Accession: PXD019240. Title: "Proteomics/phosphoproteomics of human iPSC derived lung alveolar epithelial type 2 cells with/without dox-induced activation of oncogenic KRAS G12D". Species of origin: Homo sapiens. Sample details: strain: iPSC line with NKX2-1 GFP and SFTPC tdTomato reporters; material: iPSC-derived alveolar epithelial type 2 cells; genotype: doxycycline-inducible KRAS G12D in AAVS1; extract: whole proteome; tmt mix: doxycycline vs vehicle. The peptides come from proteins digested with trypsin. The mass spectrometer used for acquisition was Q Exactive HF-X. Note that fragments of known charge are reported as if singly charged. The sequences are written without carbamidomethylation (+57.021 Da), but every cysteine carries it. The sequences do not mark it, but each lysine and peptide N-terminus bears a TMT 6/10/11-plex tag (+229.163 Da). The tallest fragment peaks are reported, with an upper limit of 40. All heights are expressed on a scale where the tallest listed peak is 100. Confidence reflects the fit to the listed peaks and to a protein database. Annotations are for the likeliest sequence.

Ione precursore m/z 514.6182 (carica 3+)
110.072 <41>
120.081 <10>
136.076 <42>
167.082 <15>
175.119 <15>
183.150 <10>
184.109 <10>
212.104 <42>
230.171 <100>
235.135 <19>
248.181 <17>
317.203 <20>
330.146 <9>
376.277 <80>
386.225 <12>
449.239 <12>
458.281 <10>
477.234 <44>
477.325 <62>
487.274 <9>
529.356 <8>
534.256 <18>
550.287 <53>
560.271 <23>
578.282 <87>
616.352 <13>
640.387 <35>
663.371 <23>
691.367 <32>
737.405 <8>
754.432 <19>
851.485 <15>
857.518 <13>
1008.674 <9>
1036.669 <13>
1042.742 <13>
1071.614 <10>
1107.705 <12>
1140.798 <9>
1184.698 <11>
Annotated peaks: 376.277 is y1 +K, 477.325 is y2 +T, 640.387 is y3 +Y, 754.432 is y4 +N, 851.485 is y5 +P, 317.203 is b1 +S, 477.234 is b2 +C, 578.282 is b3 +T, 691.367 is b4 +L, 737.405 is y4-NH3, 560.271 is b3-H2O, 449.239 is a2, 550.287 is a3, 663.371 is a4, 184.109 is int(PN-CO), 212.104 is int(PN), 136.076 is imm. Y, 230.171 is cleaved tag
Proposed sequence: SCTLPNYTK
Confidence: near certain, 99%
Calculated mass: 1540.8325 Da | Cleavages seen: 8 of 8 | Source protein: Structural maintenance of chromosomes flexible hinge domain-containing protein 1 (SMCHD1, A6NHR9) | Location: 1709-1717 | Taxon: Homo sapiens